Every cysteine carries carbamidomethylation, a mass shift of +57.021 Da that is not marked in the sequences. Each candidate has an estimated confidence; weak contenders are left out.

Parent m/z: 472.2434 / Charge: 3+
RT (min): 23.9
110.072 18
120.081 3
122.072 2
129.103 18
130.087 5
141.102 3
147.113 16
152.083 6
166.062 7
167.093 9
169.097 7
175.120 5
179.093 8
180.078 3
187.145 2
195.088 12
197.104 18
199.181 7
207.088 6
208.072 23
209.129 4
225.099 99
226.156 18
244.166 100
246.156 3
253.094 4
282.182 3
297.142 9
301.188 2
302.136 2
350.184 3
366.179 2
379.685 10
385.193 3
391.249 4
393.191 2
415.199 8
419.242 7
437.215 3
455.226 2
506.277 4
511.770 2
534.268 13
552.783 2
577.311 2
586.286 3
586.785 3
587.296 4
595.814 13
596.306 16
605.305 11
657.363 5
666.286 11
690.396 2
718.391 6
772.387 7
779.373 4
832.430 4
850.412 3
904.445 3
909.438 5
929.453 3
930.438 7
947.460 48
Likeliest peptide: SHPALHDALNDPK, confident
Mods: none
Theoretical neutral mass: 1413.7001 Da
Precursor mass error: +5.9 ppm
Matched intensity: 65%
Species: Homo sapiens
Neutral mass: 1413.708 Da
Fragment ions:
110.072 18 = immonium H
120.081 3 = ?
122.072 2 = ?
129.103 18 = y1-18
130.087 5 = y1-17
141.102 3 = internal PA-28
147.113 16 = y1
152.083 6 = ?
166.062 7 = ?
167.093 9 = ?
169.097 7 = internal PA
175.120 5 = ?
179.093 8 = ?
180.078 3 = ?
187.145 2 = ?
195.088 12 = ?
197.104 18 = a2
199.181 7 = ?
207.088 6 = b2-18
208.072 23 = ?
209.129 4 = ?
225.099 99 = b2
226.156 18 = y2-18
244.166 100 = y2
246.156 3 = ?
253.094 4 = internal HD
282.182 3 = internal PAL
297.142 9 = ?
301.188 2 = ?
302.136 2 = ?
350.184 3 = ?
366.179 2 = internal LHD
379.685 10 = b7^2
385.193 3 = ?
391.249 4 = ?
393.191 2 = b4
415.199 8 = b8^2
419.242 7 = internal HPAL
437.215 3 = internal ALHD
455.226 2 = y8^2
506.277 4 = b5
511.770 2 = y9^2
534.268 13 = internal PALHD
552.783 2 = ?
577.311 2 = ?
586.286 3 = b11^2
586.785 3 = b11^2 iso1
587.296 4 = y11-17^2
595.814 13 = y11^2
596.306 16 = ?
605.305 11 = internal PALHDA
657.363 5 = y6
666.286 11 = ?
690.396 2 = ?
718.391 6 = ?
772.387 7 = y7
779.373 4 = ?
832.430 4 = ?
850.412 3 = ?
904.445 3 = ?
909.438 5 = y8
929.453 3 = ?
930.438 7 = ?
947.460 48 = ?

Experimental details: The sample is from Homo sapiens. Ions fragmented via HCD.